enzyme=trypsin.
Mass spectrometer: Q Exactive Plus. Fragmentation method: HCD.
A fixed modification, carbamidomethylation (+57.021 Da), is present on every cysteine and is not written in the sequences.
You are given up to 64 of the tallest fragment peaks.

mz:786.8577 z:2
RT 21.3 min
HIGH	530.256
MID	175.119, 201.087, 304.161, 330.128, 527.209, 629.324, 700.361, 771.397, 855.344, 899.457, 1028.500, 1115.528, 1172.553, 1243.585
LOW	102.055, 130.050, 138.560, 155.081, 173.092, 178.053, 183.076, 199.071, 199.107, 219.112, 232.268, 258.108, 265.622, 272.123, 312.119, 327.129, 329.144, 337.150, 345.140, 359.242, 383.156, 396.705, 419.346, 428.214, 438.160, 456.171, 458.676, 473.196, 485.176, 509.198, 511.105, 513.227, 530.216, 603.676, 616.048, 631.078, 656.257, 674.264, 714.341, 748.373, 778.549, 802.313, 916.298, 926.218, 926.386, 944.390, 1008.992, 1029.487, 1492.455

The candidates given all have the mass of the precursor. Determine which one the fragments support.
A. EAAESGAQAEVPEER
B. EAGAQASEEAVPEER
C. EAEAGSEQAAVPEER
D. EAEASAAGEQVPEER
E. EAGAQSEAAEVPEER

Answer: C
Count the b and y ions that match: 9 for A, 9 for B, 16 for C, 9 for D and 9 for E.

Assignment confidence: confident, 99%
Matched peaks:
a1	102.055
a2	173.092
y1	175.119
b2-H2O	183.076
b2	201.087
internal-EQ	258.108
internal-AEA	272.123
y2	304.161
b3-H2O	312.119
internal-SEQ-H2O	327.129
internal-EQA	329.144
b3	330.128
internal-SEQ	345.140
b4-H2O	383.156
y4-NH3	513.227
b6-H2O	527.209
y4	530.256
y5	629.324
b7-H2O	656.257
b7	674.264
y6	700.361
y7	771.397
b8	802.313
b9-H2O	855.344
y8	899.457
b10-H2O	926.386
b10	944.390
y9	1028.500
y10	1115.528
y11	1172.553
y12	1243.585